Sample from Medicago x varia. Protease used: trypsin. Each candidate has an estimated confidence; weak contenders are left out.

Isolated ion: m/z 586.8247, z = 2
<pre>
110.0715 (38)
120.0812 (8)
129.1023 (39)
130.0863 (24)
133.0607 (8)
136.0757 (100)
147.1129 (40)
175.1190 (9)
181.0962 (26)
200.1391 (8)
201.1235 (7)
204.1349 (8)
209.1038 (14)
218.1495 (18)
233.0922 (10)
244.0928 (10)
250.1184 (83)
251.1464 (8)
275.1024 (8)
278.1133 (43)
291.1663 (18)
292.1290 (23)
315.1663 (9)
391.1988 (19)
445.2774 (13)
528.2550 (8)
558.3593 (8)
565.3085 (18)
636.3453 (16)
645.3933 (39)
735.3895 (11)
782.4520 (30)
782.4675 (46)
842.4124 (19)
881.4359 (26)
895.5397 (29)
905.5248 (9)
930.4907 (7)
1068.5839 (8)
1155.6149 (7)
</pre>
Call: NYLSHLLNAK, moderate, 80% or NYLHSLLNAK, very low, 15%
The order of two neighbouring residues is in doubt.
Peak assignments under the best match: y1 = 147.1129, y2 = 218.1495, y4 = 445.2774, y5 = 558.3593, y7 = 782.4520, y8 = 895.5397, b2 = 278.1133, b3 = 391.1988, y1-18 = 129.1023, y1-17 = 130.0863, y2-18 = 200.1391, y2-17 = 201.1235, y3-17 = 315.1663, a2 = 250.1184, imm H = 110.0715, imm Y = 136.0757